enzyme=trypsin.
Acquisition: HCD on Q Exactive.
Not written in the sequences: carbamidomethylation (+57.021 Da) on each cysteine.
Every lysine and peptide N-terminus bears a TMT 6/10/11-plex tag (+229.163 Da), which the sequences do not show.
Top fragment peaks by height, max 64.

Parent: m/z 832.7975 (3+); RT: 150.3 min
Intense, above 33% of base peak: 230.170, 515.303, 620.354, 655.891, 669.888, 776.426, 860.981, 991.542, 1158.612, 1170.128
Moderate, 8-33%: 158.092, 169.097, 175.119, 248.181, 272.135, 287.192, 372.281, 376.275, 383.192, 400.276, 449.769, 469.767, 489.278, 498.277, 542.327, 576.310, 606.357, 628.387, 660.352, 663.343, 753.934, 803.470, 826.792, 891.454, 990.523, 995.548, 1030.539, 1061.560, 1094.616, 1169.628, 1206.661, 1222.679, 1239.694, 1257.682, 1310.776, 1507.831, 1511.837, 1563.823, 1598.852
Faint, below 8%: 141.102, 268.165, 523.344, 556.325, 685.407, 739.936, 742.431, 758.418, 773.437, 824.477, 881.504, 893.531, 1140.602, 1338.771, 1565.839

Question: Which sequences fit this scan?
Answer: GLDLGGRGGVQVPAVDISSSLGGR - near certain, 99%

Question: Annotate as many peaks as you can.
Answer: 175.119 y(1); 489.278 y(5); 576.310 y(6); 663.343 y(7); 776.426 y(8); 891.454 y(9); 990.523 y(10); 1061.560 y(11); 1158.612 y(12); 1257.682 y(13); 1598.852 y(17); 991.542 y(21)++; 287.192 b(1); 400.276 b(2); 515.303 b(3); 628.387 b(4); 685.407 b(5); 742.431 b(6); 449.769 b(7)++; 556.325 b(10)++; 1239.694 b(11); 620.354 b(11)++; 1338.771 b(12); 669.888 b(12)++; 753.934 b(14)++; 803.470 b(15)++; 860.981 b(16)++; 158.092 y(1)-NH3; 272.135 y(3)-NH3; 758.418 y(8)-H2O; 1140.602 y(12)-H2O; 881.504 b(7)-NH3; 469.767 b(8)-NH3++; 995.548 b(9)-NH3; 498.277 b(9)-NH3++; 1094.616 b(10)-NH3; 1222.679 b(11)-NH3; 372.281 a(2); 1310.776 a(12); 826.792 p-H2O+++; 141.102 int PA-CO; 169.097 int PA; 268.165 int VPA; 383.192 int PAVD; 230.170 cleaved tag

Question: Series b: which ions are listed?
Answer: b1, b2, b3, b4, b5, b6, b7, b10, b11, b12, b14, b15 and b16.

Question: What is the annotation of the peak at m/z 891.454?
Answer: The peak at m/z 891.454 is y(9): the last 9 residues (DISSSLGGR), charge 1+.

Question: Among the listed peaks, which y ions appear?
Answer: y1, y5, y6, y7, y8, y9, y10, y11, y12, y13, y17 and y21.

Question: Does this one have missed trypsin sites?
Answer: Total missed: 1 (after R7).